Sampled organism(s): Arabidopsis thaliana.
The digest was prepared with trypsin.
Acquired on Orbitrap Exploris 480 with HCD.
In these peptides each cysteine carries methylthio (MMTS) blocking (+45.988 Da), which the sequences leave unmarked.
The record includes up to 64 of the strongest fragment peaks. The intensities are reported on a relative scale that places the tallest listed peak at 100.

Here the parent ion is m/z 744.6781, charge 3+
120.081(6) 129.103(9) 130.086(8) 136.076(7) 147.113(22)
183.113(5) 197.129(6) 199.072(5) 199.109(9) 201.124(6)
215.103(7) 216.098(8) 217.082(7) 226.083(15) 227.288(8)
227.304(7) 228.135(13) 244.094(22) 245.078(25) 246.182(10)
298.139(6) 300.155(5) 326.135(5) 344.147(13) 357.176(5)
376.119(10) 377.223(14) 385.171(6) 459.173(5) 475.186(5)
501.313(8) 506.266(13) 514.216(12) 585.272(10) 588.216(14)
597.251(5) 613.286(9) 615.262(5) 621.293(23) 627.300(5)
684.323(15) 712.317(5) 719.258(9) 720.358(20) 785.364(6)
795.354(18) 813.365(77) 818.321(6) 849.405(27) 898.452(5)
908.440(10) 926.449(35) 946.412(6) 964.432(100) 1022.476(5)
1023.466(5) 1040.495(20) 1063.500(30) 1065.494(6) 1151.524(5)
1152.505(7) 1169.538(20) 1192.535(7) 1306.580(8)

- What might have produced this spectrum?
  TPTPSEAEINEVDEVDEMVK
Chance of being right: 98%

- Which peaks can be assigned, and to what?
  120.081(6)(unassigned) 129.103(9)(y1-H2O) 130.086(8)(y1-NH3) 136.076(7)(unassigned) 147.113(22)(y1)
183.113(5)(unassigned) 197.129(6)(unassigned) 199.072(5)(internal SE-H2O) 199.109(9)(b2) 201.124(6)(unassigned)
215.103(7)(internal VD) 216.098(8)(internal NE-CO) 217.082(7)(internal SE) 226.083(15)(internal NE-H2O) 227.288(8)(unassigned)
227.304(7)(unassigned) 228.135(13)(internal IN) 244.094(22)(internal NE) 245.078(25)(internal DE) 246.182(10)(y2)
298.139(6)(unassigned) 300.155(5)(b3) 326.135(5)(internal EVD-H2O) 344.147(13)(internal EVD) 357.176(5)(internal EIN)
376.119(10)(internal DEM) 377.223(14)(y3) 385.171(6)(internal PSEA) 459.173(5)(internal DEVD) 475.186(5)(internal VDEM)
501.313(8)(unassigned) 506.266(13)(y4) 514.216(12)(internal PSEAE) 585.272(10)(unassigned) 588.216(14)(unassigned)
597.251(5)(unassigned) 613.286(9)(b6) 615.262(5)(unassigned) 621.293(23)(y5) 627.300(5)(internal PSEAEI)
684.323(15)(b7) 712.317(5)(unassigned) 719.258(9)(unassigned) 720.358(20)(y6) 785.364(6)(a8)
795.354(18)(b8-H2O) 813.365(77)(b8) 818.321(6)(unassigned) 849.405(27)(y7) 898.452(5)(a9)
908.440(10)(b9-H2O) 926.449(35)(b9) 946.412(6)(unassigned) 964.432(100)(y8) 1022.476(5)(b10-H2O)
1023.466(5)(b10-NH3) 1040.495(20)(b10) 1063.500(30)(y9) 1065.494(6)(unassigned) 1151.524(5)(b11-H2O)
1152.505(7)(b11-NH3) 1169.538(20)(b11) 1192.535(7)(y10) 1306.580(8)(y11)

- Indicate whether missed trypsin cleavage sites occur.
  None present.

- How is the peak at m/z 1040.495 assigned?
  The peak at m/z 1040.495 belongs to b10, i.e. the first 10 residues (TPTPSEAEIN), charge 1+.